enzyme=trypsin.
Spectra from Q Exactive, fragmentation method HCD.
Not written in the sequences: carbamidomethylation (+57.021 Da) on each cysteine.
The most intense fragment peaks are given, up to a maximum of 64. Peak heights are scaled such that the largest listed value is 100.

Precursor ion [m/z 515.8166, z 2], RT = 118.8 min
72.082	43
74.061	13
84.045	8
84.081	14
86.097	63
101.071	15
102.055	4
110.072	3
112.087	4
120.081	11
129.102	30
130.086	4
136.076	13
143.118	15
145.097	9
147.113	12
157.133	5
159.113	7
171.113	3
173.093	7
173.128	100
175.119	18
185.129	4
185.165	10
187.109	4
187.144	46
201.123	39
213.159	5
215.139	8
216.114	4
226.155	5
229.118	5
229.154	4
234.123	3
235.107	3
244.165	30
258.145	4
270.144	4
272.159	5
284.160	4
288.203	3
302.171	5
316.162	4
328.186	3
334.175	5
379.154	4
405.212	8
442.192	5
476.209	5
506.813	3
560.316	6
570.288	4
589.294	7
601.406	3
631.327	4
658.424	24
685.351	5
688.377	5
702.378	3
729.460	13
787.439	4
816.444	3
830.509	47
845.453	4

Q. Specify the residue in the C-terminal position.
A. R, arginine.

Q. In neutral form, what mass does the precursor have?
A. 1029.619 Da, which is the difference m/z − 1.00728 multiplied by 2.

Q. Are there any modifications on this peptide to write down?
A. No, nothing to report.

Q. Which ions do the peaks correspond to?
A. a(2) at 173.128, immonium L/I at 86.097, y(8) at 830.509, immonium V at 72.082, b(2) at 201.123, y(6) at 658.424, y(1) at 175.119, y(7) at 729.460, a(1) at 74.061, int(TA-CO) at 145.097, int(TA) at 173.093, int(VTA) at 272.159, b(3) at 302.171, b(3)-H2O at 284.160, int(GSI) at 258.145, immonium R-NH3 at 112.087, precursor-H2O(2+) at 506.813, y(5) at 601.406, y(2) at 288.203

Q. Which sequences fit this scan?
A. {"TVTAGSILIR": "99%"}

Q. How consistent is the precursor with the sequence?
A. Taking 515.8164 as the calculated m/z, the error equals +0.4 ppm.

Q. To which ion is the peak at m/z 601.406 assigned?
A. The m/z 601.406 peak is y(5), meaning the last 5 residues (SILIR), charge 1+.

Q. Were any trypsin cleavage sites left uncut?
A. Missed cleavages: none.